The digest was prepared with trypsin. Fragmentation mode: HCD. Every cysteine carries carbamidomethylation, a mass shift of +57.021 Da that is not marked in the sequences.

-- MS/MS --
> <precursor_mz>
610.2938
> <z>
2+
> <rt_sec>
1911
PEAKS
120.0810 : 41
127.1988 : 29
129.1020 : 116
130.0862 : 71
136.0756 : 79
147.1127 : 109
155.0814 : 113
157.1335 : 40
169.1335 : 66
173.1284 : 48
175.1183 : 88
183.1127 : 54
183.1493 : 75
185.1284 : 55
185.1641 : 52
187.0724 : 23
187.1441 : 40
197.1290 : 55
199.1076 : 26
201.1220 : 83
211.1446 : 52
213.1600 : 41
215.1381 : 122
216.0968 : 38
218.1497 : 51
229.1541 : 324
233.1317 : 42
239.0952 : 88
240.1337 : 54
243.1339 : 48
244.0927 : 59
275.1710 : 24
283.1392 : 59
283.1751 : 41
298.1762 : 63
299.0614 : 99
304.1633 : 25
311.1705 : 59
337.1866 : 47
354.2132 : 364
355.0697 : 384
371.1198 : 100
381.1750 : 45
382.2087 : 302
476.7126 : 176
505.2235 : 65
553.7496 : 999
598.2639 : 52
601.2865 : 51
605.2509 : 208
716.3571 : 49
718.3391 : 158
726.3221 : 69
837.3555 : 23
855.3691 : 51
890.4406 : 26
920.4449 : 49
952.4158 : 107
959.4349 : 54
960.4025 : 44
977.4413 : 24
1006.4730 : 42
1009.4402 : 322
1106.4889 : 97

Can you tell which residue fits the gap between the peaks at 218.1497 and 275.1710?
Gap: 57.0213 | Match: glycine (G) | Residue mass: 57.0215

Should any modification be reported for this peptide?
Nope.

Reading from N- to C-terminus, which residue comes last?
It is lysine (K).

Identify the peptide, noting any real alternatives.
- IPGPEQCYGAK | 99%

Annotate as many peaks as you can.
y1	147.1127
y2	218.1497
y3	275.1710
y5	598.2639
y6	726.3221
y7	855.3691
y8	952.4158
y8^2	476.7126
y9	1009.4402
y9^2	505.2235
y10	1106.4889
y10^2	553.7496
b2	211.1446
y1-H2O	129.1020
y1-NH3	130.0862
y2-NH3	201.1220
y7-H2O	837.3555
a2	183.1493
parent-H2O^2	601.2865
int. PGPE	381.1750
imm(Y)	136.0756

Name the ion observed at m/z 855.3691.
The signal at m/z 855.3691 is annotated y7: the last 7 residues (EQCYGAK), charge 1+.

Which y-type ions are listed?
y1, y2, y3, y5, y6, y7, y8, y9 and y10.